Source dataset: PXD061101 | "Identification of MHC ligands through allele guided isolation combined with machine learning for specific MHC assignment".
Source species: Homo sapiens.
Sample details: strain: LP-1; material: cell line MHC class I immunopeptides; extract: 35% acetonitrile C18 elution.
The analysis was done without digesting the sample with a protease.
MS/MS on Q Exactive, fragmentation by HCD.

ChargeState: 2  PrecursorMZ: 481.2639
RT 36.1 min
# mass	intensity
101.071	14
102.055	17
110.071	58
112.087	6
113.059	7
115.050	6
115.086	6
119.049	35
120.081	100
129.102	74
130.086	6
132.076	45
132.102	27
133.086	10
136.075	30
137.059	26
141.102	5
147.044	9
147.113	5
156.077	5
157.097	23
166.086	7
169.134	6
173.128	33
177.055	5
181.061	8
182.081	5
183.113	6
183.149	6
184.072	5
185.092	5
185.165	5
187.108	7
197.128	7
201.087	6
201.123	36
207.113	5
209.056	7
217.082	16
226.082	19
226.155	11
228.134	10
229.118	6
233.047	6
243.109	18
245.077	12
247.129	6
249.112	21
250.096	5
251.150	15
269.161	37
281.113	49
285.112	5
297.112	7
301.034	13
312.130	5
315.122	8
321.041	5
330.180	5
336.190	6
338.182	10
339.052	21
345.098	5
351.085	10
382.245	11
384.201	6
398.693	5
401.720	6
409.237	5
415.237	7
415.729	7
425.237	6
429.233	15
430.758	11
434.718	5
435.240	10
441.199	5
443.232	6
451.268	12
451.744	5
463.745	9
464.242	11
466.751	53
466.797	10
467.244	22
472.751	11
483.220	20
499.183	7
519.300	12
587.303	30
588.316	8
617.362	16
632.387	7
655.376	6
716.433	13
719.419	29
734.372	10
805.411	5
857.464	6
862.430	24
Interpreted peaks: 132.102: y1, 269.161: y2, 382.245: y3, 519.300: y4, 632.387: y5, 719.419: y6, 243.109: b2, 251.150: y2-H2O, 415.237: y7-H2O++, 415.729: y7-NH3++, 226.082: b2-NH3, 312.130: b3-H2O, 338.182: b6-H2O++, 472.751: prec-NH3++, 101.071: immonium Q, 110.071: immonium H
Top candidate: NQSLHLHL
Conf.: 99%
Formula: C42H68N14O12
Error: -0.9 ppm
Backbone bonds with an ion: 6 of 7
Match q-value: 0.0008
From protein: Synaptojanin-1 (SYNJ1, O43426)
Location: 161-168
Species: Homo sapiens
Neutral mass: 960.513 Da
Order not shown by the fragments: N1-Q2